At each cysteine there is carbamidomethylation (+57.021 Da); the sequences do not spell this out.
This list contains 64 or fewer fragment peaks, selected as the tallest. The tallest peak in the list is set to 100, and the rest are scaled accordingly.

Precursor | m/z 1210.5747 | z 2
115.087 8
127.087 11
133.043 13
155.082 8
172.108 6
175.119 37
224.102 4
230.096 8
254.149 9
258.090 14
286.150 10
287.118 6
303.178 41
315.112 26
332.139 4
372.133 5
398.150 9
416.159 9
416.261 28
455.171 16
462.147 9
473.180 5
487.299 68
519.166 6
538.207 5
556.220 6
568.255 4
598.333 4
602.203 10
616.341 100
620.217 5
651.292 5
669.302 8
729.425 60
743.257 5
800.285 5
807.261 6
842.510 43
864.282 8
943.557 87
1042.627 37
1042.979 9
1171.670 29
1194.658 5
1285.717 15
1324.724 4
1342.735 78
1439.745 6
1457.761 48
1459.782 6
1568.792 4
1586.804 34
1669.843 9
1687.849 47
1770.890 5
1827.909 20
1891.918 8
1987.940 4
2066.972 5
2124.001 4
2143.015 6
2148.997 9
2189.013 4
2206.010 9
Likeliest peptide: LTGPCGM[Oxidation]TEDGNEVTLIEAIQR, tentative; or LTGPCGM[Oxidation]TEDGNEVTLLEAIQR, tentative
Mass alone cannot separate the I and L versions.
Fragment ions, assuming the first: 175.119 y1+, 303.178 y2+, 416.261 y3+, 487.299 y4+, 616.341 y5+, 729.425 y6+, 842.510 y7+, 943.557 y8+, 1042.627 y9+, 1171.670 y10+, 1285.717 y11+, 1342.735 y12+, 1457.761 y13+, 1586.804 y14+, 1687.849 y15+, 1891.918 y17+, 2148.997 y19+, 2206.010 y20+, 286.150 y2-NH3+, 598.333 y5-H2O+, 1324.724 y12-H2O+, 1439.745 y13-H2O+, 1568.792 y14-H2O+, 1669.843 y15-H2O+, 1770.890 y16-CH4SO+, 1827.909 y17-CH4SO+, 1987.940 y18-CH4SO+, 254.149 b3-H2O+, 568.255 b6-H2O+, 669.302 b7-CH4SO+, 127.087 int. GP-CO, 155.082 int. GP, 230.096 int. PC-CO, 258.090 int. PC, 315.112 int. GPC, 372.133 int. GPCG, 416.159 int. TGPC, 462.147 int. PCGM[Oxidation], 133.043 immonium C(cam)

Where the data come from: Organisms in this study: Spodoptera frugiperda and Trichoplusia ni. Experimental condition: strain: Sf21; material: cells; extract: tryptic peptides, high pH reversed-phase prefractionated; method: MaxQuant Andromeda peak list, HCD FTMS. Digest: trypsin. Fragment m/z values are singly charged equivalents where a charge could be assigned, and as recorded otherwise.